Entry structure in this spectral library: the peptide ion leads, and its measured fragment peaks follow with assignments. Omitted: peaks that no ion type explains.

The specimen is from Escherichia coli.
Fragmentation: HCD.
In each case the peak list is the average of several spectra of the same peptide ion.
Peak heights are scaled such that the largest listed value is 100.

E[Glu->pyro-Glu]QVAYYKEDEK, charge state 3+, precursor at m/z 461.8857
129.103 (35) = y1-H2O
130.087 (17) = y1-NH3
136.076 (100) = Y immonium
147.113 (22) = y1
212.103 (9) = a2
240.098 (21) = b2
258.145 (17) = y2-H2O
276.155 (14) = y2
339.167 (4) = b3
373.172 (4) = y3-H2O
406.196 (5) = y6++
487.727 (8) = y7++
502.216 (5) = y4-H2O
520.225 (9) = y4
523.246 (6) = y8++
536.236 (5) = internal YKED
648.322 (12) = y5
811.384 (16) = y6
Assignment confidence: very high, 99%

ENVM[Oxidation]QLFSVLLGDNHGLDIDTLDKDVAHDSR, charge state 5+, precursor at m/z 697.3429
102.055 (10) = a1
120.081 (80) = F immonium
159.113 (18) = internal SV-CO
175.119 (12) = y1
187.107 (17) = internal SV
199.181 (19) = internal LL-CO
227.174 (10) = internal LL
262.151 (58) = y2
276.100 (12) = internal M[Oxidation]Q
300.193 (11) = internal SVL
325.150 (11) = b3-H2O
472.186 (11) = b4-H2O
514.236 (11) = y4
600.242 (17) = b5-H2O
618.245 (15) = b5
628.815 (18) = y11++
674.331 (13) = y18+++
684.344 (13) = y6
712.672 (10) = y19+++
713.325 (23) = b6-H2O
714.310 (15) = b6-NH3
731.341 (30) = b6
731.677 (100) = y20+++
769.370 (94) = y21+++
799.367 (14) = y7
807.066 (71) = y22+++
840.088 (12) = y23+++
840.423 (20) = y23+++ iso1
869.102 (36) = y24+++
885.430 (21) = y16++
918.120 (10) = y25+++
918.458 (20) = y25+++ iso1
927.469 (9) = y8
947.432 (14) = b8-H2O
948.420 (11) = b8-NH3
1042.502 (14) = y9
1097.006 (12) = y20++
Assignment confidence: very high, 99%

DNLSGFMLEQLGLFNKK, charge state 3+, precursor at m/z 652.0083
101.072 (6) = Q immonium
102.055 (8) = E immonium
104.053 (13) = M immonium
120.081 (36) = F immonium
129.102 (18) = y1-H2O
130.087 (14) = y1-NH3
147.113 (14) = y1
177.102 (7) = internal GF-CO
201.124 (11) = internal LS
202.082 (18) = a2
205.097 (8) = internal GF
212.067 (17) = b2-H2O
213.051 (19) = b2-NH3
215.139 (13) = internal LE-CO
230.077 (100) = b2
243.134 (8) = internal LE
243.145 (6) = internal NK
275.208 (7) = y2
292.129 (28) = internal SGF
336.137 (12) = internal GFM
343.161 (8) = b3
389.251 (12) = y3
423.170 (9) = internal SGFM
536.320 (14) = y4
595.350 (8) = y10++
660.871 (9) = y11++
706.424 (36) = y6
762.914 (13) = y13++
806.431 (16) = y14++
819.510 (19) = y7
930.542 (12) = y8-NH3
947.567 (12) = y8
1058.601 (6) = y9-H2O
1076.603 (35) = y9
1189.688 (21) = y10
1320.735 (9) = y11
Assignment confidence: very high, 99%